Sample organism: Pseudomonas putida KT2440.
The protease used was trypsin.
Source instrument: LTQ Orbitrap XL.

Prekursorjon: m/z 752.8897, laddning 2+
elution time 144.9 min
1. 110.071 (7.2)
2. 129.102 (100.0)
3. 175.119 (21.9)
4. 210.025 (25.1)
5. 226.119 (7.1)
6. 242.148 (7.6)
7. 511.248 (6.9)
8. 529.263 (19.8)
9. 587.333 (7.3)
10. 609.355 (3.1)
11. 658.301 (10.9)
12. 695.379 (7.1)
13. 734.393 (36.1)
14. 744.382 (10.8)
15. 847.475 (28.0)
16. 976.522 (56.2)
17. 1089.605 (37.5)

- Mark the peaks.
  175.119 = y1+, 511.248 = b5-H2O+, 529.263 = b5+, 587.333 = y5+, 609.355 = y10++, 658.301 = b6+, 695.379 = y12++, 734.393 = y6+, 744.382 = precursor-NH3++, 847.475 = y7+, 976.522 = y8+, 1089.605 = y9+

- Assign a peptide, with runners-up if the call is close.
  DGDKLEIFQAVNR
Reliability: secure, 99%

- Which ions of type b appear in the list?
  b5 and b6.

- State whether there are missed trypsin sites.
  Missed cleavage count: 1; located after K4.

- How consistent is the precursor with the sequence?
  From the calculated m/z, 752.8914, an error of -2.2 ppm follows.

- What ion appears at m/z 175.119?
  m/z 175.119 is labelled y1+, which refers to the last residue (R), charge 1+.